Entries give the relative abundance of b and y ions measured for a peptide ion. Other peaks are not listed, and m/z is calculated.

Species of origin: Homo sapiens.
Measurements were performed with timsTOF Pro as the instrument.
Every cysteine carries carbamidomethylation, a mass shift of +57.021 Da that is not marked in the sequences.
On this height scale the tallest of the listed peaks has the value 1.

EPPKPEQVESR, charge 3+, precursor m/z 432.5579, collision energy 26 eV
391.194 [0.485] "y3"
422.712 [0.908] "y7++"
490.262 [0.436] "y4"
535.285 [0.681] "y9++"
583.812 [0.718] "y10++"
618.321 [0.877] "y5"
678.346 [0.344] "b6"
747.363 [0.264] "y6"
844.416 [1.000] "y7"
1069.564 [0.534] "y9"

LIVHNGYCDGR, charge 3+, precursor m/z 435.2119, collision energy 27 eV
232.140 [0.176] "y2"
347.167 [0.641] "y3"
364.145 [0.802] "y6++"
489.696 [0.511] "y8++"
507.198 [0.359] "y4"
539.230 [0.069] "y9++"
634.367 [0.397] "b6"
670.261 [0.481] "y5"
727.283 [1.000] "y6"
841.326 [0.878] "y7"
978.385 [0.802] "y8"

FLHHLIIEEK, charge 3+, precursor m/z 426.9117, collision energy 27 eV
261.160 [0.323] "b2"
276.155 [0.553] "y2"
398.219 [0.447] "b3"
405.198 [0.372] "y3"
502.290 [0.323] "b8++"
509.788 [0.553] "y8++"
518.282 [1.000] "y4"
535.278 [0.288] "b4"
631.366 [0.217] "y5"
648.362 [0.363] "b5"
744.450 [0.686] "y6"
761.446 [0.770] "b6"
881.509 [0.292] "y7"
1018.568 [0.473] "y8"

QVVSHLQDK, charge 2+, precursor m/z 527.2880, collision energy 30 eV
390.198 [0.891] "y3"
503.282 [1.000] "y4"
640.341 [0.706] "y5"
727.373 [0.462] "y6"
826.442 [0.630] "y7"
925.510 [0.529] "y8"

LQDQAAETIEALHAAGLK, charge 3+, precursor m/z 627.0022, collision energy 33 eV
147.113 [0.068] "y1"
317.218 [0.707] "y3"
357.177 [0.646] "b3"
388.255 [0.624] "y4"
459.293 [0.819] "y5"
485.235 [0.444] "b4"
562.327 [0.850] "y11++"
596.352 [0.609] "y6"
626.848 [0.571] "y12++"
662.367 [0.819] "y13++"
697.886 [0.609] "y14++"
709.436 [0.481] "y7"
780.473 [0.489] "y8"
810.405 [0.451] "b16++"
819.428 [0.542] "y16++"
857.400 [0.308] "b8"
909.515 [1.000] "y9"
1022.599 [0.850] "y10"
1123.647 [0.406] "y11"
1252.690 [0.609] "y12"
1323.727 [0.496] "y13"

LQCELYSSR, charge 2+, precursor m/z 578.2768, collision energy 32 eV
402.181 [0.500] "b3"
512.246 [0.662] "y4"
625.330 [0.435] "y5"
754.373 [1.000] "y6"
914.404 [0.480] "y7"
981.435 [0.435] "b8"
1042.462 [0.468] "y8"

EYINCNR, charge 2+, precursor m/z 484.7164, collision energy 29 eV
289.162 [0.532] "y2"
293.113 [0.580] "b2"
449.193 [0.511] "y3"
520.240 [0.346] "b4"
563.235 [0.526] "y4"
676.320 [1.000] "y5"
680.271 [0.372] "b5"
839.383 [0.441] "y6"

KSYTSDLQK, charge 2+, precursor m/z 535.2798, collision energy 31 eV
379.198 [1.000] "b3"
503.282 [0.534] "y4"
682.304 [0.612] "b6"
691.362 [0.699] "y6"
795.388 [0.708] "b7"
854.425 [0.825] "y7"
923.447 [0.311] "b8"
941.457 [0.650] "y8"

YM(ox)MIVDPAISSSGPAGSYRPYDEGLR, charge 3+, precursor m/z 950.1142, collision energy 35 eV
311.106 [0.422] "b2"
442.146 [1.000] "b3"
474.267 [0.350] "y4"
555.231 [0.291] "b4"
654.299 [0.830] "b5"
769.326 [0.379] "b6"
769.373 [0.049] "y14++"
812.889 [0.044] "y15++"
899.921 [0.306] "y17++"
956.463 [0.141] "y18++"
1040.508 [0.384] "y20++"
1050.500 [0.296] "b9"
1098.022 [0.345] "y21++"
1147.556 [0.636] "y22++"
1204.098 [0.330] "y23++"
1269.618 [0.534] "y24++"

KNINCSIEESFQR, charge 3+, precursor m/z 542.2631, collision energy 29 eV
303.178 [0.696] "y2"
356.229 [0.804] "b3"
470.272 [0.500] "b4"
537.278 [1.000] "y4"
630.303 [0.486] "b5"
666.321 [0.674] "y5"
717.335 [0.406] "b6"
795.363 [0.630] "y6"
830.419 [0.949] "b7"
908.447 [0.775] "y7"
959.461 [0.341] "b8"
995.479 [0.572] "y8"

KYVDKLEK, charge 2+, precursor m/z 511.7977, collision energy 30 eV
276.155 [0.575] "y2"
292.166 [0.352] "b2"
391.234 [0.480] "b3"
506.261 [0.154] "b4"
517.334 [0.381] "y4"
632.361 [0.476] "y5"
634.356 [0.623] "b5"
731.430 [1.000] "y6"
747.440 [0.146] "b6"
876.483 [0.901] "b7"
894.493 [0.392] "y7"

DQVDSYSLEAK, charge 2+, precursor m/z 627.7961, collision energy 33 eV
244.093 [0.667] "b2"
460.277 [0.436] "y4"
547.309 [0.456] "y5"
710.372 [0.359] "y6"
797.404 [0.569] "y7"
908.400 [0.508] "b8"
912.431 [1.000] "y8"
1011.499 [0.436] "y9"